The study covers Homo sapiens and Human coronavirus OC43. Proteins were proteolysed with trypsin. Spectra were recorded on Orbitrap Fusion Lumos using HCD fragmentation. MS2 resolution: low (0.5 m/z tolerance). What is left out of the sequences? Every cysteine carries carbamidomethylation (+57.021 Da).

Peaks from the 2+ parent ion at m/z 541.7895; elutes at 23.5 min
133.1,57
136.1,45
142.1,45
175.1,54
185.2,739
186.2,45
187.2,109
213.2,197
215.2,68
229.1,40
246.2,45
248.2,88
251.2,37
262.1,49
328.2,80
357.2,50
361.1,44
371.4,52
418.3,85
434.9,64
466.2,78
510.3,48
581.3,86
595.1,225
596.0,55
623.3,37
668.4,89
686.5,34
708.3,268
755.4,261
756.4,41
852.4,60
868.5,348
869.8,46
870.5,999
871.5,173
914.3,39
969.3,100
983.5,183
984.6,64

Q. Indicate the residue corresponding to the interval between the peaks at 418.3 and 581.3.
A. A residue mass of 163.1, that of tyrosine (Y), matches the observed gap of 163.0.

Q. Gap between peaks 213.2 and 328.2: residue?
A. The spacing of 115.0 matches aspartate (D), whose residue mass is 115.0.

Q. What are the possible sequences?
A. VLDSSYGITK
Assignment confidence: firm
Runners-up: n/a

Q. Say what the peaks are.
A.
mz,ion
870.5,y8
185.2,a2
755.4,y7
213.2,b2
983.5,y9
871.5,y8+i
668.4,y6
248.2,y2
581.3,y5
418.3,y4
328.2,b3
984.6,y9+i
852.4,y8-H2O
136.1,immonium Y
361.1,y3
756.4,y7+i

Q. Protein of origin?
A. DENN domain-containing protein 2C (DENND2C, Q68D51, Homo sapiens), residues 180 to 189.

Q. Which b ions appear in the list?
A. b2 and b3.

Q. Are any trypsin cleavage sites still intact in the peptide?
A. No, none.

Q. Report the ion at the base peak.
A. m/z: 870.5 | Ion: y8 | Description: the last 8 residues (DSSYGITK), charge 1+